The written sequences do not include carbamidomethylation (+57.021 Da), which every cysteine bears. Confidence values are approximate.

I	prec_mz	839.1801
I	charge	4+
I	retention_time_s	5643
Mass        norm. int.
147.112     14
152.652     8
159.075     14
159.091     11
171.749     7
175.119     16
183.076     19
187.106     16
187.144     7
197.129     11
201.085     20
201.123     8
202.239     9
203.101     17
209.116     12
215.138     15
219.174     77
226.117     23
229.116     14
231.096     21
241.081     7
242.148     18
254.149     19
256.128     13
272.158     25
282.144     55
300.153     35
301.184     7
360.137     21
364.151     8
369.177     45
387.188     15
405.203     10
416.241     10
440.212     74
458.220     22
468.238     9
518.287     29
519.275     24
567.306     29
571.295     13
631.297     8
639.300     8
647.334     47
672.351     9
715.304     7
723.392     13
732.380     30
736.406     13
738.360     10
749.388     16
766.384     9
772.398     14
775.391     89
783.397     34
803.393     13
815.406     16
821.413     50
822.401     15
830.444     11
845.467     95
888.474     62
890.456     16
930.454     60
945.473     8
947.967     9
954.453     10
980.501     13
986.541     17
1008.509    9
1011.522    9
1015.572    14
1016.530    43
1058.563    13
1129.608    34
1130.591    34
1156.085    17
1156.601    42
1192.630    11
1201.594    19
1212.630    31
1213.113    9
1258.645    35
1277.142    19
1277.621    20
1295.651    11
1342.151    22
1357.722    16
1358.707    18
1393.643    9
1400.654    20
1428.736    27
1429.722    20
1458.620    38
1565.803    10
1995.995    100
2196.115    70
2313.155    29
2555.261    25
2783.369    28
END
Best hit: [Acetyl]-ASVSALTEELDSITSELHAVEIQIQELTER - secure
Modifications: acetylation on the N-terminus
Chemical formula: C143H237N37O55
Precursor error: +0.8 ppm
Share of listed intensity explained: 55%
Cleavages seen: 23 of 29
Source protein: ATP-dependent DNA helicase Q1 (RECQL, P46063)
Location: 2-31
Protein's organism: Homo sapiens
Order taken from the database: A1-S2, S12-I13, T14-L17, T28-E29
Labelled peaks:
m/z 1995.995: y17
m/z 775.391: y6
m/z 440.212: b5-H2O
m/z 2196.115: y19
m/z 888.474: y7
m/z 930.454: b9
m/z 282.144: b3-H2O
m/z 647.334: y5
m/z 369.177: b4-H2O
m/z 1016.530: y8
m/z 300.153: b3
m/z 1258.645: y10
m/z 783.397: b8-H2O
m/z 1129.608: y9
m/z 1212.630: y21 2+
m/z 518.287: y4
m/z 2783.369: y24
m/z 1428.736: y12
m/z 272.158: a3
m/z 458.220: b5
m/z 360.137: internal TEE
m/z 231.096: internal TE
m/z 201.085: b2
m/z 183.076: b2-H2O
m/z 1277.142: y22 2+
m/z 242.148: internal IQ
m/z 203.101: internal TE-CO
m/z 1156.085: y20 2+
m/z 1357.722: y11
m/z 187.106: internal SV
m/z 175.119: y1
m/z 387.188: b4
m/z 215.138: internal LT
m/z 229.116: internal LD
m/z 159.075: internal SA
m/z 571.295: b6
m/z 197.129: internal LT-H2O
m/z 1565.803: y13
m/z 405.203: y3
m/z 954.453: b18-H2O 2+
m/z 672.351: b7
m/z 201.123: internal SI
m/z 187.144: internal LT-CO

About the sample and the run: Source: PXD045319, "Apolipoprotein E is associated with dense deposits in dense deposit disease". The sample derives from Homo sapiens. Sample details: material: laser-microdissected glomeruli (FFPE kidney biopsy); clinical group: dense deposit disease. Cleaved with trypsin.